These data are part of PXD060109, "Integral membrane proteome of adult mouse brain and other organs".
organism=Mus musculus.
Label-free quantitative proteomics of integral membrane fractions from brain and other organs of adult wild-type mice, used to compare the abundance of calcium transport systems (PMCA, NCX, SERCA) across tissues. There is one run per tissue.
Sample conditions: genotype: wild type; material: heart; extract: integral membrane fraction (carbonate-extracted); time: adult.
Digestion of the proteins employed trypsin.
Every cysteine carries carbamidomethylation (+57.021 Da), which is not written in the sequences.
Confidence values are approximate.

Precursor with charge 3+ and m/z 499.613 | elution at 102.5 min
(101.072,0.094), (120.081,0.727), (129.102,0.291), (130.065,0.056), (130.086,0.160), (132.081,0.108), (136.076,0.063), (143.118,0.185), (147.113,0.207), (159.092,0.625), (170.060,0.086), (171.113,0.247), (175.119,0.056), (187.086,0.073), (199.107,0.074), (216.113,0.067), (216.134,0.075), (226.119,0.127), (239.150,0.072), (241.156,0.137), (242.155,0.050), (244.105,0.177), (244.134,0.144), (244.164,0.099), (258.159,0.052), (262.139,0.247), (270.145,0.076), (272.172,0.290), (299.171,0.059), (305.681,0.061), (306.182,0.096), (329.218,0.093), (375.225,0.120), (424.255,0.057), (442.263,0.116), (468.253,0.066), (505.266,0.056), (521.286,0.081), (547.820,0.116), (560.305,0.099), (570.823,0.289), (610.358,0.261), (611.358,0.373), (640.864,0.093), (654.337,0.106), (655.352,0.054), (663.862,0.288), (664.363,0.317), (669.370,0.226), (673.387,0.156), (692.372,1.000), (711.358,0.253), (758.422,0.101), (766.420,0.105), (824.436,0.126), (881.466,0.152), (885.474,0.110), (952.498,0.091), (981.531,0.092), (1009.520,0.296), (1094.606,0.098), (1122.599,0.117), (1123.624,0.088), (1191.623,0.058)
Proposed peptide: LGWVRPDLGQLS[Formyl]K
Assignment confidence: probable
Calculated mass: 1495.8147 Da
Matched intensity: 48%
Cleavages seen: 10 of 12
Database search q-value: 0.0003
Protein match: NADH dehydrogenase [ubiquinone] 1 alpha subcomplex subunit 8 (Ndufa8, Q9DCJ5)
What each peak is: 147.113: y1, 262.139: y2, 375.225: y3, 560.305: y5, 673.387: y6, 885.474: y8, 521.286: y9^2, 570.823: y10^2, 663.862: y11^2, 692.372: y12^2, 171.113: b2, 824.436: b7, 1122.599: b10, 129.102: y1-H2O, 130.086: y1-NH3, 655.352: y11-NH3^2, 143.118: a2, 1094.606: a10, 299.171: internal-LGQ, 468.253: internal-VRPD, 101.072: imm. Q, 159.092: imm. W, 664.363: y11^2 iso1